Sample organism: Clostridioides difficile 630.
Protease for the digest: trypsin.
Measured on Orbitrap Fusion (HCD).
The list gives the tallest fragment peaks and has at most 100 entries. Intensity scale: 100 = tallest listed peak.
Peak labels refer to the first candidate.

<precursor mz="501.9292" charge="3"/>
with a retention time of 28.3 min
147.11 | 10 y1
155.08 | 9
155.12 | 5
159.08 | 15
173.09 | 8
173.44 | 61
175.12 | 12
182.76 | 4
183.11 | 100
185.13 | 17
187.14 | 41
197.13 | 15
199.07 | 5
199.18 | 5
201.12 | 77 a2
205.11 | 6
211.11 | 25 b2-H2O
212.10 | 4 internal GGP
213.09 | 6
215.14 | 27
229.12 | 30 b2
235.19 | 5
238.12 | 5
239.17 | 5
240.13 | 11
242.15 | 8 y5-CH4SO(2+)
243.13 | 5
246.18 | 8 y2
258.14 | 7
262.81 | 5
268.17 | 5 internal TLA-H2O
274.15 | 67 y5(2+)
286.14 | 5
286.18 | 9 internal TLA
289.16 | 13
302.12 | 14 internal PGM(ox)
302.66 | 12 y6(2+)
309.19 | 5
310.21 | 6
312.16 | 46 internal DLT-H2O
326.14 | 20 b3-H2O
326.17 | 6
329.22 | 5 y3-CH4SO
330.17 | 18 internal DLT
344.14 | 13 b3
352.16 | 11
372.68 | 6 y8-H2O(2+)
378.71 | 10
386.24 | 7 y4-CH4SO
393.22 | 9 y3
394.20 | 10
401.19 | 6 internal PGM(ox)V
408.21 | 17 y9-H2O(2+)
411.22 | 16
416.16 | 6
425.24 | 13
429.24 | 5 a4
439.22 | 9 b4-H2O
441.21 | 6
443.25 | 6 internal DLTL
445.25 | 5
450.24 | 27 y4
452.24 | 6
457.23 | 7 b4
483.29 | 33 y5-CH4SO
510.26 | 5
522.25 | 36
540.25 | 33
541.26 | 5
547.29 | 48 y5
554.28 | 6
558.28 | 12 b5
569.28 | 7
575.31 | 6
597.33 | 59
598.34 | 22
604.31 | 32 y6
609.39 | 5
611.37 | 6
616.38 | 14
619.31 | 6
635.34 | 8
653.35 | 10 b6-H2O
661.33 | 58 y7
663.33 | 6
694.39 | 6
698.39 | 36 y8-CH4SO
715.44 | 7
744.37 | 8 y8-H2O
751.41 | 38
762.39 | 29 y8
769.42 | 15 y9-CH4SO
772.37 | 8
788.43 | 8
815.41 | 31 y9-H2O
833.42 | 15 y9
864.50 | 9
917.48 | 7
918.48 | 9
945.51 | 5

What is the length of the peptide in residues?
15 residues in total.

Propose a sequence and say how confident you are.
EVDLTLATGGPGM(ox)VK (prob. 0.99)

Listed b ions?
b2, b3, b4 and b5.